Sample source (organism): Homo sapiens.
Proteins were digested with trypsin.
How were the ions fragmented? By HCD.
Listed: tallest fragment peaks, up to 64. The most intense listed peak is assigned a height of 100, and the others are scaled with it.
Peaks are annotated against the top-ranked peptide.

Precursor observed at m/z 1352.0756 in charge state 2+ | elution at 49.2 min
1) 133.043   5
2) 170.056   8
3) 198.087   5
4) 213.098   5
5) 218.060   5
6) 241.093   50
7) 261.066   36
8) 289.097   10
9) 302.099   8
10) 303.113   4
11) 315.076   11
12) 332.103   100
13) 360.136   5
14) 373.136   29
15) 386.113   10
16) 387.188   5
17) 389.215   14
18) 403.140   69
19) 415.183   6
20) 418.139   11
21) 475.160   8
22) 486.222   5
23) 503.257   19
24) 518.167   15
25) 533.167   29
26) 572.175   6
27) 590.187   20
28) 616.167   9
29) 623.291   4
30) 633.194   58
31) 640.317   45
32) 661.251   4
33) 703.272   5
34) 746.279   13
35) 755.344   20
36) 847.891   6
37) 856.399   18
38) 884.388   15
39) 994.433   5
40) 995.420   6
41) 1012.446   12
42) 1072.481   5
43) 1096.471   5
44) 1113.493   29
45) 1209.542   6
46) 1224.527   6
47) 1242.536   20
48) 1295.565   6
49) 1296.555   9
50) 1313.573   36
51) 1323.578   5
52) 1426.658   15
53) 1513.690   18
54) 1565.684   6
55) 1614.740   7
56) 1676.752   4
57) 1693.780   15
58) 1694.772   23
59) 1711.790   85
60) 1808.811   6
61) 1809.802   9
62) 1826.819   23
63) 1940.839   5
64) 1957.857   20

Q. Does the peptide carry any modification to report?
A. Yes, report carbamylation on the N-terminus and carbamidomethylation on C2.

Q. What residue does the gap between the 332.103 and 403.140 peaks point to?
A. The two peaks differ by 71.037; this matches alanine (A), residue mass 71.037.

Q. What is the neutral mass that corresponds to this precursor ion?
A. 2702.137 Da. Working: subtract the proton mass 1.00728 from the m/z, then multiply by 2.

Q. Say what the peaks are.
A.
389.215 → y4
503.257 → y5 +N
640.317 → y6 +H
755.344 → y7 +D
884.388 → y8 +E
1012.446 → y9 +Q
1113.493 → y10 +T
1242.536 → y11 +E
1313.573 → y12 +A
1426.658 → y13 +L
1513.690 → y14 +S
1614.740 → y15 +T
1711.790 → y16 +P
856.399 → y16++
1826.819 → y17 +D
1957.857 → y18 +M
261.066 → b2 +[Carbamyl]-GC[Carbamidomethyl]
332.103 → b3 +A
403.140 → b4 +A
518.167 → b5 +D
633.194 → b6 +D
746.279 → b7 +I
623.291 → y6-NH3
994.433 → y9-H2O
995.420 → y9-NH3
1096.471 → y10-NH3
1224.527 → y11-H2O
1295.565 → y12-H2O
1296.555 → y12-NH3
1693.780 → y16-H2O
1694.772 → y16-NH3
847.891 → y16-NH3++
1808.811 → y17-H2O
1809.802 → y17-NH3
1940.839 → y18-NH3
302.099 → internal-ADD
303.113 → internal-C[Carbamidomethyl]AA
373.136 → internal-QED
415.183 → internal-ADDI
418.139 → internal-C[Carbamidomethyl]AAD
133.043 → immonium C(cam)

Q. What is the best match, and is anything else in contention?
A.
1. [Carbamyl]-GC[Carbamidomethyl]AADDIMDPTSLAETQEDHNGGQK: fairly confident, 90%

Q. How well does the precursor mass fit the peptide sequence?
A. m/z (calc) = 1352.0665; error = +6.7 ppm.

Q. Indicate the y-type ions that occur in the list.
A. y4, y5, y6, y7, y8, y9, y10, y11, y12, y13, y14, y15, y16, y17 and y18.

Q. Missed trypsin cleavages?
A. No missed cleavages.